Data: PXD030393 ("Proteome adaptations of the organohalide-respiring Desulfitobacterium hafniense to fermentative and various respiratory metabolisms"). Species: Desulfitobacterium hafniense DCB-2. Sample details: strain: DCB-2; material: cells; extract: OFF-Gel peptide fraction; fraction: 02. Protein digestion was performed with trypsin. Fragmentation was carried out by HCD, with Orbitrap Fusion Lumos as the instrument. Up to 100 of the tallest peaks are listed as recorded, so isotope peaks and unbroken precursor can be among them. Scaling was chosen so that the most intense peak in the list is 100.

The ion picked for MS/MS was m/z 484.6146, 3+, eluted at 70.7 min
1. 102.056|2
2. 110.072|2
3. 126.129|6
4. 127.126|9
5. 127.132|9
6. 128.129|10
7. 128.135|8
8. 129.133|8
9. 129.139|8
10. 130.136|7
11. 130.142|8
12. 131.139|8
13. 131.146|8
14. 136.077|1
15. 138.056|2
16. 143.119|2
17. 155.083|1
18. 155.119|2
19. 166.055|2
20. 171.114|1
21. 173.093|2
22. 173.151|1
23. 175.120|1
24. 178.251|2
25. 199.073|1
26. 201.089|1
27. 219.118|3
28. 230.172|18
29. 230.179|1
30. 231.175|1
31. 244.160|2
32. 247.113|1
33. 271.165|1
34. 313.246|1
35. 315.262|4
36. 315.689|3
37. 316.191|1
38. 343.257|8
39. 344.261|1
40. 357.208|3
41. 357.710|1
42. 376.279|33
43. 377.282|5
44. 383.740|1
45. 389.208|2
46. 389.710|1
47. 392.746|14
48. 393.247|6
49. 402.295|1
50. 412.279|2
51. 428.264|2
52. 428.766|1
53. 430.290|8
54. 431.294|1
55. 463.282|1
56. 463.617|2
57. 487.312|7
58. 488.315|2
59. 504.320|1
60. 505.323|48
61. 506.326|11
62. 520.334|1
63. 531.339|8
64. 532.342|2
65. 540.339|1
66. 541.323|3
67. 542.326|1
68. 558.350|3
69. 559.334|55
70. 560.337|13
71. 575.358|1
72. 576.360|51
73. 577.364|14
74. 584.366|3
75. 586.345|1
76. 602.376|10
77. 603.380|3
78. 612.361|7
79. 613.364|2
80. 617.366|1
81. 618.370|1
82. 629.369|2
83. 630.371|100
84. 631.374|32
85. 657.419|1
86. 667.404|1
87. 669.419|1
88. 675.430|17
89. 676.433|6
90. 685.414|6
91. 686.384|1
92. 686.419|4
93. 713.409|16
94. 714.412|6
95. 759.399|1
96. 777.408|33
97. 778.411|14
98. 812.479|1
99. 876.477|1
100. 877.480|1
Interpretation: [TMT6plex]-ISEAM[Oxidation]VAEK[TMT6plex] (99%)
PTMs: a TMT 6/10/11-plex tag on the N-terminus, oxidation on M5 and a TMT 6/10/11-plex tag on K9
Monoisotopic mass: 1450.8107 Da
Precursor mass error: +7.7 ppm
Matched intensity: 89%
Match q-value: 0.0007
Precursor neutral mass: 1450.822 Da
Interpreted peaks:
376.279,y(1)
505.323,y(2)
576.360,y(3)
675.430,y(4)
343.257,b(1)
430.290,b(2)
559.334,b(3)
630.371,b(4)
777.408,b(5)
876.477,b(6)
487.312,y(2)-H2O
244.160,y(2)-H2O++
558.350,y(3)-H2O
657.419,y(4)-H2O
412.279,b(2)-H2O
541.323,b(3)-H2O
612.361,b(4)-H2O
713.409,b(5)-CH4SO
759.399,b(5)-H2O
812.479,b(6)-CH4SO
315.262,a(1)
402.295,a(2)
531.339,a(3)
602.376,a(4)
463.282,prec-CH4SO+++
143.119,VA-CO internal
171.114,VA internal
173.093,EA-CO internal
201.089,EA internal
219.118,M[Oxidation]V-CO internal
247.113,M[Oxidation]V internal
102.056,imm(E)
230.172,cleaved tag
126.129,reporter
127.126,reporter
127.132,reporter
128.129,reporter
128.135,reporter
129.133,reporter
129.139,reporter
130.136,reporter
130.142,reporter
131.139,reporter
131.146,reporter
231.175,cleaved tag M+1
344.261,b(1) M+1
377.282,y(1) M+1
431.294,b(2) M+1
488.315,y(2)-H2O M+1
506.326,y(2) M+1
532.342,a(3) M+1
542.326,b(3)-H2O M+1
560.337,b(3) M+1
577.364,y(3) M+1
603.380,a(4) M+1
613.364,b(4)-H2O M+1
631.374,b(4) M+1
676.433,y(4) M+1
714.412,b(5)-CH4SO M+1
778.411,b(5) M+1
877.480,b(6) M+1